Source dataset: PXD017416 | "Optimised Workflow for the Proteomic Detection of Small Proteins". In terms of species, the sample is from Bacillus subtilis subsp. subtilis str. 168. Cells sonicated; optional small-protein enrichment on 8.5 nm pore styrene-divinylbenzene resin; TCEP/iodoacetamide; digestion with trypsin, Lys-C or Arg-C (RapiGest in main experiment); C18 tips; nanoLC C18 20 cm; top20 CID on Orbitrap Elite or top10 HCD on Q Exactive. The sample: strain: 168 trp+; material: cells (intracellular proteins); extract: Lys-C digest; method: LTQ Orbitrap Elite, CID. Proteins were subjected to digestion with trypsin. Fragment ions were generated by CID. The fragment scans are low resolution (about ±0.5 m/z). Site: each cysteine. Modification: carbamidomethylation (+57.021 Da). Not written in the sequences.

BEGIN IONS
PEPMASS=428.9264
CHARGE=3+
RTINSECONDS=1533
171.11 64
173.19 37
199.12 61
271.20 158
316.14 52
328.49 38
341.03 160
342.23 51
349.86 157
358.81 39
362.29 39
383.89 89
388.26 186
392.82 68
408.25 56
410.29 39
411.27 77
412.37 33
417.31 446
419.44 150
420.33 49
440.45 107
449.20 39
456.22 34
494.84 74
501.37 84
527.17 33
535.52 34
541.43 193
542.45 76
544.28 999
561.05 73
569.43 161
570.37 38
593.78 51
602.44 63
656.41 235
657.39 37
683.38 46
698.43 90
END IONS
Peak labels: 349.86 = y6-H2O 2+ | 358.81 = y6 2+ | 383.89 = b7-H2O 2+ | 388.26 = y3 | 392.82 = b7 2+ | 440.45 = b8-H2O 2+ | 456.22 = b4 | 501.37 = y4 | 569.43 = b5 | 570.37 = b5 iso1 | 602.44 = y5 | 683.38 = b6 | 698.43 = y6-H2O
Top hit: IREGLNTLLQK
Estimated probability: 99%
Mods: none
Molecular formula: C56H101N17O17
Monoisotopic mass: 1283.7561 Da
Precursor mass error: +1.0 ppm
Bond coverage: 5 of 10
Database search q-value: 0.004
Protein's organism: Bacillus subtilis
Measured neutral mass: 1283.757 Da
Residues the ladder does not order: I1-G4, L9-K11